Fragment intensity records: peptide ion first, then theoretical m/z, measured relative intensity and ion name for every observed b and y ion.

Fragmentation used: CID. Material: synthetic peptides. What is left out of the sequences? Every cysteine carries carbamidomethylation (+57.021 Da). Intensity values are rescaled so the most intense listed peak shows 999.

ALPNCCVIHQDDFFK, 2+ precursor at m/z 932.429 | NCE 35
441.250; I=50 (y3)
556.277; I=30 (y4)
671.304; I=20 (y5)
734.821; I=20 (y11++)
799.362; I=40 (y6)
815.354; I=20 (b7)
840.369; I=999 (y13++)
896.911; I=20 (y14++)
936.421; I=20 (y7)
1049.505; I=50 (y8)
1065.497; I=30 (b9)
1148.573; I=20 (y9)
1193.555; I=20 (b10)
1308.582; I=50 (b11)
1423.609; I=60 (b12)
1468.635; I=10 (y11)
1570.678; I=20 (b13)
1679.730; I=20 (y13)
1717.746; I=10 (b14)

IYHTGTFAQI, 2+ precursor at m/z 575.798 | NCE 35
260.160; I=60 (y2)
331.198; I=30 (y3)
414.214; I=70 (b3)
437.725; I=60 (y8++)
446.222; I=90 (b8++)
478.266; I=40 (y4)
510.251; I=999 (b9++)
515.261; I=20 (b4)
519.256; I=30 (y9++)
636.335; I=10 (y6)
673.330; I=60 (b6)
737.383; I=50 (y7)
820.399; I=110 (b7)
874.442; I=40 (y8)
891.436; I=220 (b8)
1019.495; I=150 (b9)
1037.505; I=10 (y9)

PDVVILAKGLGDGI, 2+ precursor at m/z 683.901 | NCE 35
213.087; I=130 (b2)
304.150; I=30 (y3)
312.155; I=390 (b3)
361.172; I=100 (y4)
365.708; I=40 (y8++)
411.224; I=400 (b4)
474.256; I=20 (y5)
478.792; I=20 (y10++)
503.818; I=20 (b10++)
524.308; I=480 (b5)
528.327; I=20 (y11++)
531.277; I=270 (y6)
532.329; I=50 (b11++)
589.843; I=360 (b12++)
618.353; I=80 (b13++)
637.392; I=509 (b6)
659.372; I=440 (y7)
708.429; I=400 (b7)
730.409; I=939 (y8)
836.524; I=230 (b8)
843.493; I=999 (y9)
893.545; I=50 (b9)
956.578; I=809 (y10)
1006.630; I=699 (b10)
1055.646; I=290 (y11)
1063.651; I=140 (b11)
1154.714; I=100 (y12)
1178.678; I=50 (b12)
1235.699; I=20 (b13)
1269.741; I=20 (y13)